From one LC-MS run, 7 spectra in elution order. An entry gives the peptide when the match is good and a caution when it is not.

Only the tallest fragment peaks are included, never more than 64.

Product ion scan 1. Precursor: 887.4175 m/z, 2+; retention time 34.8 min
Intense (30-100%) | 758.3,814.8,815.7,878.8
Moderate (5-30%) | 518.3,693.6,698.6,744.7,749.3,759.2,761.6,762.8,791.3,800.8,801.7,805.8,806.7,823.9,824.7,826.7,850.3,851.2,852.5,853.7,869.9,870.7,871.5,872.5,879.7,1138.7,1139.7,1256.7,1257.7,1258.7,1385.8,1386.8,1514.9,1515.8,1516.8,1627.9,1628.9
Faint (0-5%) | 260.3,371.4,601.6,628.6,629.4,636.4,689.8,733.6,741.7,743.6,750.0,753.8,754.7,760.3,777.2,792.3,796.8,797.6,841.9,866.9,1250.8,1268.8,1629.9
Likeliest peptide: YSQKED[Carbamidomethyl]RYEEEIK
Est. probability: 0.45
Alternatives: YSQKEDRYE[Carbamidomethyl]EEIK, probability 0.25
The site of the modification is ambiguous.
Peak identities for the first candidate:
m/z 814.8: b12²⁺
m/z 758.3: b11²⁺
m/z 878.8: p-H2O²⁺
m/z 1515.8: b11 M+1
m/z 1514.9: b11
m/z 1256.7: b9
m/z 518.3: y4
m/z 1385.8: b10
m/z 1138.7: y8
m/z 1627.9: b12
m/z 1628.9: b12 M+1
m/z 698.6: y10²⁺
m/z 1139.7: y8 M+1
m/z 636.4: b5
m/z 1250.8: y9-NH3
m/z 371.4: y3-H2O
m/z 260.3: y2

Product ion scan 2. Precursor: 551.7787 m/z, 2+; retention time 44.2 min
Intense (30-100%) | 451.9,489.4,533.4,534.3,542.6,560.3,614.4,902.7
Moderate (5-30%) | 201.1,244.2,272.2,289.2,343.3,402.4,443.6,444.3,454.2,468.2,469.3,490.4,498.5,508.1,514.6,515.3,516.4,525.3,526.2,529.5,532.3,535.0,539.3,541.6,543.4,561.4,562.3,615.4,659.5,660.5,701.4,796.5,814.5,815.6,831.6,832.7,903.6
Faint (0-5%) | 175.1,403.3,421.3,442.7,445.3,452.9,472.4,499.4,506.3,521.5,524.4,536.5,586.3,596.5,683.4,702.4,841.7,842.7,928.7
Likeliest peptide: AEAD[Carbamidomethyl]VASLNR
Est. probability: 0.90
Alternatives: none in contention
Modified residues: carbamidomethylation on D4
Peak identities:
m/z 560.3: y5
m/z 489.4: y4
m/z 451.9: y8²⁺
m/z 614.4: b6
m/z 542.6: p-H2O²⁺
m/z 902.7: y8
m/z 561.4: y5 M+1
m/z 659.5: y6
m/z 525.3: b5-H2O
m/z 831.6: y7
m/z 289.2: y2
m/z 444.3: b4
m/z 272.2: b3
m/z 490.4: y4 M+1
m/z 903.6: y8 M+1
m/z 814.5: b8
m/z 402.4: y3
m/z 515.3: a5
m/z 201.1: b2
m/z 615.4: b6 M+1
m/z 832.7: y7 M+1
m/z 526.2: b5-H2O M+1
m/z 701.4: b7
m/z 660.5: y6 M+1
m/z 796.5: b8-H2O
m/z 815.6: b8 M+1
m/z 244.2: a3
m/z 928.7: b9
m/z 403.3: y3 M+1
m/z 596.5: b6-H2O
m/z 472.4: y4-NH3
m/z 445.3: b4 M+1
m/z 702.4: b7 M+1
m/z 683.4: b7-H2O

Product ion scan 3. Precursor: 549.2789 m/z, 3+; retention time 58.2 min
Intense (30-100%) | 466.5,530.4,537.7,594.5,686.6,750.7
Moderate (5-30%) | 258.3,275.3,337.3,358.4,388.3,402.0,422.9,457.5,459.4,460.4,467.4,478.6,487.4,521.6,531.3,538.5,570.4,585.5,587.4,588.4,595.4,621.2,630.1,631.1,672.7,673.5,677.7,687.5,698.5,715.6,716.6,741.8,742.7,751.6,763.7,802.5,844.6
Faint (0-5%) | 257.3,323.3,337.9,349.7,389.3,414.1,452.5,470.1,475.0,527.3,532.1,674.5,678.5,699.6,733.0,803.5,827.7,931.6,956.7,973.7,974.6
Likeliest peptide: C[Carbamidomethyl]K[Methyl]QLEEEQQALQK
Est. probability: 0.70
Alternatives: C[Carbamidomethyl]KQLE[Methyl]EEQQALQK, probability 0.15
The site of the modification is ambiguous.
Protein match: Tropomyosin beta chain (TPM2, P07951)
Peak identities for the first candidate:
m/z 750.7: b12²⁺
m/z 466.5: b7²⁺
m/z 530.4: b8²⁺
m/z 686.6: b11²⁺
m/z 594.5: b9²⁺
m/z 630.1: b10²⁺
m/z 459.4: y4
m/z 587.4: y5
m/z 715.6: y6
m/z 388.3: y3
m/z 673.5: b5
m/z 402.0: b6²⁺
m/z 741.8: b12-H2O²⁺
m/z 716.6: y6 M+1
m/z 487.4: y8²⁺
m/z 275.3: y2
m/z 588.4: y5 M+1
m/z 337.3: b5²⁺
m/z 521.6: b8-H2O²⁺
m/z 844.6: y7
m/z 802.5: b6
m/z 460.4: y4 M+1
m/z 258.3: y2-NH3
m/z 698.5: y6-NH3
m/z 358.4: y6²⁺
m/z 422.9: y7²⁺
m/z 570.4: y5-NH3
m/z 389.3: y3 M+1
m/z 931.6: b7
m/z 803.5: b6 M+1
m/z 973.7: y8
m/z 674.5: b5 M+1
m/z 699.6: y6-NH3 M+1
m/z 257.3: y2-H2O
m/z 974.6: y8 M+1

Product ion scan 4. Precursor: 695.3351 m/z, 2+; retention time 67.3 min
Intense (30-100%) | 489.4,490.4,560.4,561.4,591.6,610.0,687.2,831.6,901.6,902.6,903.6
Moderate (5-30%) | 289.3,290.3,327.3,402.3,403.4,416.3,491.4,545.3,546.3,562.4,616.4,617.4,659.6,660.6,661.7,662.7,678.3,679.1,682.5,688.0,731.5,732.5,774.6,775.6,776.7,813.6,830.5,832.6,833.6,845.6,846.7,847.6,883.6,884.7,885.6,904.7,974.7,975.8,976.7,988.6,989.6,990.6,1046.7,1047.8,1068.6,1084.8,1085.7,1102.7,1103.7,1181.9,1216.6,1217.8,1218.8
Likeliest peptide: ATD[Carbamidomethyl]AEADVASLNR
Est. probability: 0.40
Alternatives: [Carbamidomethyl]-ATDAEADVASLNR, probability 0.25; ATDAE[Carbamidomethyl]ADVASLNR, probability 0.05
The site of the modification is ambiguous.
Peak identities for the first candidate:
m/z 489.4: y4
m/z 560.4: y5
m/z 901.6: b9
m/z 830.5: b8
m/z 402.3: y3
m/z 845.6: y8
m/z 289.3: y2
m/z 616.4: b6
m/z 774.6: y7
m/z 545.3: b5
m/z 659.6: y6
m/z 416.3: b4
m/z 974.7: y9
m/z 988.6: b10
m/z 327.3: b3-H2O
m/z 731.5: b7

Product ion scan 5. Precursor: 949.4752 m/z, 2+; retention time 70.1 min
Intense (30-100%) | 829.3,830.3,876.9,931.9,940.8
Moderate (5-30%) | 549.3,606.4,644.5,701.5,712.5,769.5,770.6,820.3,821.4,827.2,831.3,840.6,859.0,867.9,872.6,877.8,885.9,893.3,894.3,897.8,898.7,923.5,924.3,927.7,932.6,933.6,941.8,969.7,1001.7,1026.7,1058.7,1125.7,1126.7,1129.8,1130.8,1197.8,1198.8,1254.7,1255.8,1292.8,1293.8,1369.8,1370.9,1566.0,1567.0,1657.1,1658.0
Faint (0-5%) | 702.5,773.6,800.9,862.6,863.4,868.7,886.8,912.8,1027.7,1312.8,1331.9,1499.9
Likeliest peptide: unassigned

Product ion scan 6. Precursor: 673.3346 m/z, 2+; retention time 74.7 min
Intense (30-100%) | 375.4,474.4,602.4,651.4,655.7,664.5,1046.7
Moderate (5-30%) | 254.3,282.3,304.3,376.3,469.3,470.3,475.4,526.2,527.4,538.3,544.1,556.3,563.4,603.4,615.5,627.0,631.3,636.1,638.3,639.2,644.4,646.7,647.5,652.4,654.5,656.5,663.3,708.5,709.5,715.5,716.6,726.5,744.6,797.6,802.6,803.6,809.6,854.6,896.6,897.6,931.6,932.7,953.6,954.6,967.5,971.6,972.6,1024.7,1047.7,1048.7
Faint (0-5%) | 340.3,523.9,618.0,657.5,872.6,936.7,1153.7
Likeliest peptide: E[Carbamidomethyl]LDESLQVAER
Est. probability: 0.65
Alternatives: [Carbamidomethyl]-ELDESLQVAER, probability 0.05
The site of the modification is ambiguous.
Peak identities for the first candidate:
m/z 664.5: p-H2O²⁺
m/z 375.4: y3
m/z 602.4: y5
m/z 1046.7: y9
m/z 474.4: y4
m/z 802.6: y7
m/z 1047.7: y9 M+1
m/z 304.3: y2
m/z 715.5: y6
m/z 953.6: b8-H2O
m/z 603.4: y5 M+1
m/z 803.6: y7 M+1
m/z 971.6: b8
m/z 376.3: y3 M+1
m/z 475.4: y4 M+1
m/z 931.6: y8
m/z 716.6: y6 M+1
m/z 282.3: b2-H2O
m/z 1024.7: b9-H2O
m/z 726.5: b6-H2O
m/z 527.4: b4-NH3
m/z 932.7: y8 M+1
m/z 744.6: b6
m/z 972.6: b8 M+1
m/z 631.3: b5
m/z 872.6: b7
m/z 523.9: y9²⁺
m/z 1153.7: b10-H2O

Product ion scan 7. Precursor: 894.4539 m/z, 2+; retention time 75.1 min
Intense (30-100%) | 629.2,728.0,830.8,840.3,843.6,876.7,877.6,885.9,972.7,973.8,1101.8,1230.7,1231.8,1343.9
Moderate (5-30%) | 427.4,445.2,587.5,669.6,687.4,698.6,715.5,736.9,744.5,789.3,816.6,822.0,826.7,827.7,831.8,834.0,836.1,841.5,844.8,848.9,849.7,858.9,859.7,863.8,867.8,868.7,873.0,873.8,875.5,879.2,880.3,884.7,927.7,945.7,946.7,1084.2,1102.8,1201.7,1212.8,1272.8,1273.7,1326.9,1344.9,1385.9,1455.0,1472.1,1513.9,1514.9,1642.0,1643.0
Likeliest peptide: [Formyl]-C[Carbamidomethyl]KQLEEEQQALQKK
Est. probability: 0.80
Alternatives: C[Carbamidomethyl]K[Formyl]QLEEEQQALQKK, probability 0.10
The site of the modification is ambiguous.
Protein match: Tropomyosin beta chain (TPM2, P07951)
Peak identities for the first candidate:
m/z 885.9: p-H2O²⁺
m/z 1230.7: y10
m/z 1343.9: y11
m/z 972.7: y8
m/z 1101.8: y9
m/z 1231.8: y10 M+1
m/z 973.8: y8 M+1
m/z 843.6: y7
m/z 1102.8: y9 M+1
m/z 1344.9: y11 M+1
m/z 1513.9: b12
m/z 844.8: y7 M+1
m/z 826.7: y7-NH3
m/z 587.5: y5
m/z 1385.9: b11
m/z 698.6: y6-NH3
m/z 1472.1: y12
m/z 1326.9: y11-NH3
m/z 445.2: b3
m/z 1272.8: b10
m/z 669.6: b5-H2O
m/z 816.6: b6
m/z 715.5: y6
m/z 927.7: b7-H2O
m/z 427.4: b3-H2O
m/z 1201.7: b9
m/z 1642.0: b13
m/z 1514.9: b12 M+1
m/z 827.7: y7-NH3 M+1
m/z 1455.0: y12-NH3
m/z 687.4: b5
m/z 1212.8: y10-H2O
m/z 945.7: b7
m/z 1643.0: b13 M+1
m/z 1273.7: b10 M+1

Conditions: Derived from Homo sapiens. Sample conditions: material: carotid atherosclerotic plaque tissue; clinical group: carotid atherosclerosis; method: SDS-PAGE in-gel tryptic digest, label-free LC-MS/MS; fraction: gel band 14. For digestion, trypsin was used. Fragmentation by CID. Fragment masses are of low resolution, good to about 0.5 m/z.